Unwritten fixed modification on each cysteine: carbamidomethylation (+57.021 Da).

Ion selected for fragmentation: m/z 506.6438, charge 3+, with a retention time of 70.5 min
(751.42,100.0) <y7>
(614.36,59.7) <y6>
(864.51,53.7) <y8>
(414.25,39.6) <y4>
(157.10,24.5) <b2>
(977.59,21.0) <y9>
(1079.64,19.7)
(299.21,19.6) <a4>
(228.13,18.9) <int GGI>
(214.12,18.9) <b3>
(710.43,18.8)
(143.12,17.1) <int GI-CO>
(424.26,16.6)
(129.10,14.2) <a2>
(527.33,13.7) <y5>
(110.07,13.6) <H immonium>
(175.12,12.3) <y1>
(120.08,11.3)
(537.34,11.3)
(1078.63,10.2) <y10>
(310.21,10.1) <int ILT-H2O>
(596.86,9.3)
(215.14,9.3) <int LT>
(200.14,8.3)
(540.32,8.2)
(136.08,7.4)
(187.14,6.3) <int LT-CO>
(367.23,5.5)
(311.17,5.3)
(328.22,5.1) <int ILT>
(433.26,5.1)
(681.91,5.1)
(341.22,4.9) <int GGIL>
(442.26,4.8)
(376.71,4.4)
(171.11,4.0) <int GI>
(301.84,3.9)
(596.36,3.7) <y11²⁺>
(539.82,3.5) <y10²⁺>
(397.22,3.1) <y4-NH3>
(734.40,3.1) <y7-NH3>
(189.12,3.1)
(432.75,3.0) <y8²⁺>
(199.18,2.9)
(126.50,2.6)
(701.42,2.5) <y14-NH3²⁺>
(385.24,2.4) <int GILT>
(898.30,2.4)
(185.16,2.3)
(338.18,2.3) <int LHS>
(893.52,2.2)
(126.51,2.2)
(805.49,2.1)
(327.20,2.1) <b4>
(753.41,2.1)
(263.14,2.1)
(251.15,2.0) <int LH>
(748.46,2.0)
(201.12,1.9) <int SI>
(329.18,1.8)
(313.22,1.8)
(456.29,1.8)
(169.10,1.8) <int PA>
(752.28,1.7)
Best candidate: VGGILTILHSIPAAR
How sure: very high
Lower-ranked matches: none
Molecular formula: C69H120N20O18
Error: +0.4 ppm
Matched intensity: 74%
Backbone bonds with an ion: 11 of 14
Protein match: UBA domain-containing protein (SMACR_07551, A0A8S8ZZB0)
Neutral mass: 1516.910 Da
Residues the ladder does not order: V1-G2, P12-A14

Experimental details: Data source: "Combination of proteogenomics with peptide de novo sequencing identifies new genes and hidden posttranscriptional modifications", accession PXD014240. Sample species: Sordaria macrospora. The digesting enzyme was trypsin.